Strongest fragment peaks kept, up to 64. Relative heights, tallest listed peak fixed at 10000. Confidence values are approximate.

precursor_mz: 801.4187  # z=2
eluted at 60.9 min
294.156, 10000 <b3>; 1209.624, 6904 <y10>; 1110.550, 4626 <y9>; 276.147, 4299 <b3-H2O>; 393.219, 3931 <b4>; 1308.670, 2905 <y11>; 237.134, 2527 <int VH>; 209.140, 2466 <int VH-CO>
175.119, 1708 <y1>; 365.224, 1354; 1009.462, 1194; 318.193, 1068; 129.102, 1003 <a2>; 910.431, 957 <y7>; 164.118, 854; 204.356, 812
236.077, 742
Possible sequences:
* GVHVVTVNEYLSER (confidence 0.90)
Modifications: none | Chemical formula: C70H112N20O23 | Calculated mass: 1600.8209 Da | Mass error: +1.2 ppm | Bonds covered: 5 of 13 | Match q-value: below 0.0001 | Source protein: Protein translocase subunit SecA 1 (secA1, Q97PD6) | Residues: 123-136 | Taxon: Streptococcus pneumoniae | Observed mass: 1600.823 Da | Residues whose order the peaks leave open: G1-H3, T6-V7, N8-E13

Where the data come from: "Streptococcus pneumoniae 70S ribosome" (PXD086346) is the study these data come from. Sample origin: Streptococcus pneumoniae TIGR4. The sample: strain: TIGR4; material: purified 70S ribosome; genotype: wild type; extract: in-gel trypsin digest, three gel slices. Enzyme used for proteolysis: trypsin. The peptides were measured on Q Exactive HF.